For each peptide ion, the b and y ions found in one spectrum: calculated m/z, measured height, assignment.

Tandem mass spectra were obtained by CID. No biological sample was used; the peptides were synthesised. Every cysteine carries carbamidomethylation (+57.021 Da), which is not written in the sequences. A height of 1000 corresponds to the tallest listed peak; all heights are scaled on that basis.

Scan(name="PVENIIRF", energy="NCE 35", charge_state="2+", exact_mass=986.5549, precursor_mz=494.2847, peakList=[(166.086, 160, "y1"), (197.128, 170, "b2"), (322.187, 100, "y2"), (326.171, 100, "b3"), (396.224, 100, "y6++"), (411.745, 1000, "b7++"), (435.271, 240, "y3"), (440.214, 60, "b4"), (445.758, 20, "y7++"), (548.355, 80, "y4"), (553.298, 80, "b5"), (662.398, 230, "y5"), (666.382, 40, "b6"), (791.441, 720, "y6"), (822.483, 90, "b7"), (890.509, 100, "y7")])

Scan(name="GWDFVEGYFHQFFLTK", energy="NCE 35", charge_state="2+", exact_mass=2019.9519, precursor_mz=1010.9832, peakList=[(359.135, 140, "b3"), (361.245, 80, "y3"), (506.203, 90, "b4"), (508.313, 150, "y4"), (605.272, 110, "b5"), (615.819, 10, "y9++"), (644.330, 40, "y10++"), (655.381, 200, "y5"), (683.796, 10, "b11++"), (708.851, 70, "y11++"), (734.314, 140, "b6"), (757.330, 50, "b12++"), (758.385, 140, "y12++"), (783.440, 280, "y6"), (791.336, 60, "b7"), (830.865, 30, "b13++"), (831.919, 730, "y13++"), (887.407, 50, "b14++"), (889.433, 370, "y14++"), (920.499, 450, "y7"), (937.930, 70, "b15++"), (954.399, 110, "b8"), (982.473, 90, "y15++"), (1067.567, 590, "y8"), (1101.468, 80, "b9"), (1230.631, 210, "y9"), (1238.526, 240, "b10"), (1287.652, 1000, "y10"), (1366.585, 210, "b11"), (1416.695, 780, "y11"), (1513.654, 200, "b12"), (1515.763, 200, "y12"), (1660.722, 190, "b13"), (1662.832, 70, "y13"), (1773.806, 200, "b14"), (1777.858, 30, "y14"), (1874.854, 40, "b15")])

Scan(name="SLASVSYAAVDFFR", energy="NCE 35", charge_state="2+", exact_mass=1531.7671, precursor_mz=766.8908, peakList=[(272.160, 30, "b3"), (322.187, 110, "y2"), (359.193, 40, "b4"), (413.216, 30, "y7++"), (458.261, 80, "b5"), (469.256, 220, "y3"), (494.748, 20, "y8++"), (538.264, 30, "y9++"), (545.293, 60, "b6"), (584.283, 840, "y4"), (587.798, 60, "y10++"), (631.314, 30, "y11++"), (666.833, 110, "y12++"), (683.351, 460, "y5"), (708.356, 120, "b7"), (723.375, 60, "y13++"), (754.388, 500, "y6"), (779.393, 30, "b8"), (825.425, 660, "y7"), (850.430, 100, "b9"), (949.499, 200, "b10"), (988.489, 390, "y8"), (1064.526, 180, "b11"), (1075.521, 1000, "y9"), (1174.589, 120, "y10"), (1211.594, 40, "b12"), (1261.621, 80, "y11"), (1332.658, 50, "y12"), (1358.663, 50, "b13")])

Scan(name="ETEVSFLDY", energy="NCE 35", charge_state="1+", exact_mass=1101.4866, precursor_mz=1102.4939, peakList=[(360.140, 30, "b3"), (410.192, 30, "y3"), (459.209, 130, "b4"), (546.241, 90, "b5"), (557.261, 90, "y4"), (644.293, 240, "y5"), (693.309, 270, "b6"), (743.361, 180, "y6"), (806.393, 700, "b7"), (872.404, 70, "y7"), (921.420, 1000, "b8")])

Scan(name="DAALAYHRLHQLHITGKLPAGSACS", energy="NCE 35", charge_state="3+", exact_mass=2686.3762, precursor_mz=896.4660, peakList=[(258.108, 10, "b3"), (266.081, 20, "y2"), (371.193, 20, "b4"), (442.230, 20, "b5"), (481.171, 20, "y5"), (552.208, 10, "y6"), (574.802, 50, "b10++"), (581.300, 10, "y12++"), (605.293, 20, "b6"), (638.831, 210, "b11++"), (649.261, 400, "y7"), (649.830, 170, "y13++"), (695.373, 240, "b12++"), (706.372, 50, "y14++"), (742.352, 100, "b7"), (762.345, 140, "y8"), (763.902, 660, "b13++"), (770.401, 70, "y15++"), (820.444, 450, "b14++"), (838.930, 160, "y16++"), (870.968, 90, "b15++"), (898.453, 20, "b8"), (899.479, 30, "b16++"), (947.461, 120, "y10"), (963.526, 270, "b17++"), (973.523, 80, "y18++"), (1011.537, 1000, "b9"), (1020.068, 180, "b18++"), (1042.052, 140, "y19++"), (1048.509, 400, "y11"), (1068.595, 40, "b19++"), (1104.113, 200, "b20++"), (1123.584, 160, "y20++"), (1132.624, 110, "b21++"), (1148.596, 120, "b10"), (1159.103, 230, "y21++"), (1161.593, 180, "y12"), (1176.140, 50, "b22++"), (1211.659, 270, "b23++"), (1215.645, 50, "y22++"), (1251.163, 10, "y23++"), (1276.655, 50, "b11"), (1298.652, 100, "y13"), (1389.739, 60, "b12"), (1411.736, 30, "y14")])

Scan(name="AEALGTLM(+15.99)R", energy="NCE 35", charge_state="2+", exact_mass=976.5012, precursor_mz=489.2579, peakList=[(175.119, 30, "y1"), (201.087, 300, "b2"), (272.124, 400, "b3"), (322.154, 80, "y2"), (353.699, 30, "y6++"), (385.208, 390, "b4"), (389.218, 270, "y7++"), (435.238, 120, "y3"), (442.230, 80, "b5"), (453.739, 20, "y8++"), (536.286, 150, "y4"), (543.277, 40, "b6"), (593.308, 1000, "y5"), (656.361, 30, "b7"), (706.392, 250, "y6"), (777.429, 420, "y7"), (803.397, 30, "b8")])